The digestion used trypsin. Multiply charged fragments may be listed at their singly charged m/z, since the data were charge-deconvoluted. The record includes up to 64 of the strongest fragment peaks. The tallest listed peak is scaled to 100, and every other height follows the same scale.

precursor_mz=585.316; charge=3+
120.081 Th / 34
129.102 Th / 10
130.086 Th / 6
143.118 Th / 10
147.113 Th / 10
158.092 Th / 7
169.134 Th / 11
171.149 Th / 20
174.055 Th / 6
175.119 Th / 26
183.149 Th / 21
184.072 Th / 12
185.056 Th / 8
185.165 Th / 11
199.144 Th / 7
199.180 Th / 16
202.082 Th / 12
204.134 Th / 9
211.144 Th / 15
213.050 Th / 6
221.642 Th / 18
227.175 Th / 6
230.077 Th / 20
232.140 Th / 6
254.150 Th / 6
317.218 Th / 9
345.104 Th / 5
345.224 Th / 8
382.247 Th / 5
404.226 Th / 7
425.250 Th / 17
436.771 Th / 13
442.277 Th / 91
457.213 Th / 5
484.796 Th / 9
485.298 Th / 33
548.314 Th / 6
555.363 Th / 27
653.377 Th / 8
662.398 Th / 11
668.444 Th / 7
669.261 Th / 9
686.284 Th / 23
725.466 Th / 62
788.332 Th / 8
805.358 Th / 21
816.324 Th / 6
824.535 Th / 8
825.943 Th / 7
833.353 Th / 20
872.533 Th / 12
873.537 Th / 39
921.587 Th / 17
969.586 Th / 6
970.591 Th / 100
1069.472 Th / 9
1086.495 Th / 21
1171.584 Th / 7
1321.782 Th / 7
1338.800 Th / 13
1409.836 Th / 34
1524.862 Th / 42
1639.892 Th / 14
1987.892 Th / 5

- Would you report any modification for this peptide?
  No modification to report.

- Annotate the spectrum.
  y1 +R = 175.119; y2 +G = 232.140; y3 +L = 345.224; y4 +P = 442.277; y4++ = 221.642; y5 +L = 555.363; y6 +I = 668.444; y7 +G = 725.466; y8 +V = 824.535; y9 +P = 921.587; y12 +NRF = 1338.800; y13 +A = 1409.836; y14 +D = 1524.862; y15 +D = 1639.892; b2 +ND = 230.077; b3 +D = 345.104; b6 +ANR = 686.284; b7 +F = 833.353; b10 +PVG = 1086.495; y1-NH3 = 158.092; y4-NH3 = 425.250; y12-NH3 = 1321.782; b2-NH3 = 213.050; b6-NH3 = 669.261; b7-NH3 = 816.324; b10-NH3 = 1069.472; a2 = 202.082; a7 = 805.358; internal LP-CO = 183.149; internal IL-CO = 199.180; internal LP = 211.144; internal IL = 227.175; internal PVG = 254.150; internal DANR = 457.213; imm. F = 120.081

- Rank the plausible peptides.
  NDDANRFPVGILPLGR
Conf.: 99%
Alternatives: none

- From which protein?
  Acylglycerol kinase, mitochondrial (LOC118265608, A0A2H1V0S5, Spodoptera frugiperda), residues 144 to 159; it is shared, with other genes numbering 1.

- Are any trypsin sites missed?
  Cleavage did not occur after R6; the total is 1.